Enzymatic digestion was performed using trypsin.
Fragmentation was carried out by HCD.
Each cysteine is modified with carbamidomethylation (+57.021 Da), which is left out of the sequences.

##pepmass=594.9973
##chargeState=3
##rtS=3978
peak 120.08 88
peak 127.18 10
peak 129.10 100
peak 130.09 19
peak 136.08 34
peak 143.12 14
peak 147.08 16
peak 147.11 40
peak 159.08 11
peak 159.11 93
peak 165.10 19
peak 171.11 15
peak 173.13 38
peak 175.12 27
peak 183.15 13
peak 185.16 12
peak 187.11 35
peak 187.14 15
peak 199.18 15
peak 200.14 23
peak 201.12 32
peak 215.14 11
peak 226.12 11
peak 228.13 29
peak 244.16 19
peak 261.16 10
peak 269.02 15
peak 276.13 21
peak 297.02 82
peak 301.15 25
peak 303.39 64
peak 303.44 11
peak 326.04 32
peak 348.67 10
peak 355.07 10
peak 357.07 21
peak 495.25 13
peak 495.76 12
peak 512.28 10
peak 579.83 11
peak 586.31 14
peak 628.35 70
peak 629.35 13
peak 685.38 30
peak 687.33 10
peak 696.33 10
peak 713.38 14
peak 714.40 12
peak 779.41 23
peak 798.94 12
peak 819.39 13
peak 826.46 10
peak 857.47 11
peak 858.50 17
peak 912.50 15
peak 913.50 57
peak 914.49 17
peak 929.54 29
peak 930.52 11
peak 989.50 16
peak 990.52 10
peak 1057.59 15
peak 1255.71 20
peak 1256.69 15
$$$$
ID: SVNLNPTQAEVDKVLR, 99%
PTMs: none
Mass error: +3.6 ppm
Explained intensity: 25%
Precursor neutral mass: 1781.970 Da
Order not fixed by the main ion series: S1-V2, E10-L15
Peak labels: 159.11 is a2, 175.12 is y1, 187.11 is b2, 301.15 is b3, 579.83 is y10++, 628.35 is y11++, 685.38 is y12++, 798.94 is y14++, 858.50 is y7, 929.54 is y8, 1057.59 is y9, 1255.71 is y11